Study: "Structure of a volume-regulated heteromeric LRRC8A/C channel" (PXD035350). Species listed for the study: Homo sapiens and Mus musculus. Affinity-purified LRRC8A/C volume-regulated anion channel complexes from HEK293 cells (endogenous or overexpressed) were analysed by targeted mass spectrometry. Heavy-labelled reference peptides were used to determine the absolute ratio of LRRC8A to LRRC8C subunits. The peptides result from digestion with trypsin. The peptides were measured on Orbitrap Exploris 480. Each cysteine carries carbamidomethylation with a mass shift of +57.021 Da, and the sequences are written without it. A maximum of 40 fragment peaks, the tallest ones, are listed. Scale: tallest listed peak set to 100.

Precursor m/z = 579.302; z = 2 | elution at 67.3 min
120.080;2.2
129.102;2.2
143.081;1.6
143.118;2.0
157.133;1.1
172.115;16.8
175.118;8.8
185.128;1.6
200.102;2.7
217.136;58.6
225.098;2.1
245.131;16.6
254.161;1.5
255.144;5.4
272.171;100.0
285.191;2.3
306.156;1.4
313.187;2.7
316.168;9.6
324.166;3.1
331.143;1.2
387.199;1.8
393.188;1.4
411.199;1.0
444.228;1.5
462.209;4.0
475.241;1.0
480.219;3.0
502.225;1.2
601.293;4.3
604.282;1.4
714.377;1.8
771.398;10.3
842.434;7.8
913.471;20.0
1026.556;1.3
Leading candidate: MIAAGLVDDPR, 99%
Modified residues: none
Residues whose order the peaks leave open: A4-G5
Fragment ions: [(272.171, "y2"), (217.136, "a2"), (913.471, "y9"), (245.131, "b2"), (771.398, "b8"), (316.168, "b3"), (175.118, "y1"), (842.434, "y8"), (255.144, "y2-NH3"), (601.293, "y5"), (313.187, "IAAG internal"), (200.102, "AAG internal"), (714.377, "y6"), (185.128, "IA internal"), (143.081, "AA internal"), (254.161, "y2-H2O"), (444.228, "b5"), (1026.556, "y10"), (502.225, "y4"), (157.133, "IA-CO internal")]